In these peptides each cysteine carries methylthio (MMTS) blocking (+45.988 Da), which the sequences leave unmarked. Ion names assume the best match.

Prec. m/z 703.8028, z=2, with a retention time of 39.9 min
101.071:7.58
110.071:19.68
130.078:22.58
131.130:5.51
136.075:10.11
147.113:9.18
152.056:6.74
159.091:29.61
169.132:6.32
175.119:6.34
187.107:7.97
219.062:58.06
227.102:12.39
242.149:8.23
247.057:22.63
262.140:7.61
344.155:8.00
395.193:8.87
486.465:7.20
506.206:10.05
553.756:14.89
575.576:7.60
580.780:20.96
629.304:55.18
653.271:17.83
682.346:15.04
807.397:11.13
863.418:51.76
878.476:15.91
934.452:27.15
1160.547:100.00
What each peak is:
- y1, 147.113
- y2, 262.140
- y4, 506.206
- y5, 653.271
- y7, 863.418
- y8, 934.452
- y10, 1160.547
- y10^2+, 580.780
- y11^2+, 629.304
- b2, 247.057
- a2, 219.062
- PE internal, 227.102
- PPEA internal, 395.193
Top hit: CPPEAPIFDEDK [0.99]
Calculated mass: 1405.5894 Da
Error: +1.2 ppm
Cleavages seen: 8 of 11
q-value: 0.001
Protein match: Mucin-5AC (MUC5AC, P98088)
Protein positions: 1210-1221
Species: Homo sapiens
Order not fixed by the main ion series: P3-E4, P6-I7, D9-E10

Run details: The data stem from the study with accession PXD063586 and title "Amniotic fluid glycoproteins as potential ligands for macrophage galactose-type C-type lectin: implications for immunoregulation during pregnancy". organism=Homo sapiens. Recorded for this sample: material: amniotic fluid. The peptides come from proteins digested with trypsin. Instrument: Orbitrap Exploris 480.